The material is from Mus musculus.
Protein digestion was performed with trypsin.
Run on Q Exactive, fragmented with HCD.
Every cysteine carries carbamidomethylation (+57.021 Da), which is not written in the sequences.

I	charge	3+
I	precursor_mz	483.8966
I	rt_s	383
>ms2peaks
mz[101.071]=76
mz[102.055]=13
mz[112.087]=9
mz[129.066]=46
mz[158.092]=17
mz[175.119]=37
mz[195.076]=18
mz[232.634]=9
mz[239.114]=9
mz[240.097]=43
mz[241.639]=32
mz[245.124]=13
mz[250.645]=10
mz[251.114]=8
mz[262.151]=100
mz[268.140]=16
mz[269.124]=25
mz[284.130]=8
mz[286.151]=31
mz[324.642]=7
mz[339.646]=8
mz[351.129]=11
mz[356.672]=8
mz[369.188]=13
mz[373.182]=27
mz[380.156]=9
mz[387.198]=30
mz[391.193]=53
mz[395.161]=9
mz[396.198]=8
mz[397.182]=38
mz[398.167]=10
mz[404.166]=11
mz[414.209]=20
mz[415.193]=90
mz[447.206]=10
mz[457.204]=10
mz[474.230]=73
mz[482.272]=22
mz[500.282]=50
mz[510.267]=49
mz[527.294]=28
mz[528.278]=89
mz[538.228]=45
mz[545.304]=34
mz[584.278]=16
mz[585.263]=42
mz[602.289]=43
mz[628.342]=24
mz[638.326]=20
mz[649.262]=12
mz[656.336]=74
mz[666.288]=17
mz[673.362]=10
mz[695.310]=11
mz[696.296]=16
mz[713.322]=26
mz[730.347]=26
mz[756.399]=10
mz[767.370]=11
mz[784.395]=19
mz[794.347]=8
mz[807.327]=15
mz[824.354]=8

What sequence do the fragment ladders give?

The precursor is at m/z 483.8966, its charge is 3+, and its neutral mass is 1448.668 Da.

From the C-terminus, the y series, with water plus one proton (19.018) as its origin:
y1 175.119: +156.101 = R
y2 262.151: +87.032 = S
y3 391.193: +129.042 = E
y4 538.228: +147.035 = M(+15.99)
y5 666.288: +128.060 = Q
y6 794.347: +128.059 = Q
Beyond the last y ion, up to the whole peptide (MH+): 655.33 = a gap, left open

b series, read from the N-terminus, beginning at a proton (1.007):
b2 286.151: +285.144 = perhaps E + R, or V + W (order unknown)
b3 415.193: +129.042 = E
b4 528.278: +113.085 = L/I
b5 656.336: +128.058 = Q
b6 784.395: +128.059 = Q

Partial sequence: [285.144 Da]ELQQQM(ox)ESR. Leu and Ile weigh the same, so both are written L.

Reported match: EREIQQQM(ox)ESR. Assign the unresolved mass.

ER accounts for the 285.144 gap (calc. 285.144).
Calculated mass 1448.668 Da; observed 1448.668 Da.

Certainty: secure
Fragment assignments: Imm-Q (101.07); a1 (102.06); Imm-R-NH3 (112.09); y1-NH3 (158.09); y1 (175.12); y2-NH3 (245.12); y2 (262.15); b2-H2O (268.14); b2-NH3 (269.12); b2 (286.15); y5-H2O^2 (324.64); y3-H2O (373.18); a3 (387.20); y3 (391.19); b3-H2O (397.18); b3-NH3 (398.17); b3 (415.19); y4-CH4SO (474.23); a4 (500.28); b4-H2O (510.27); internal-REIQ (527.29); b4 (528.28); y4 (538.23); y5-CH4SO (602.29); a5 (628.34); b5-H2O (638.33); y5-NH3 (649.26); b5 (656.34); y5 (666.29); y6-CH4SO (730.35); a6 (756.40); b6-NH3 (767.37); b6 (784.40); y6 (794.35)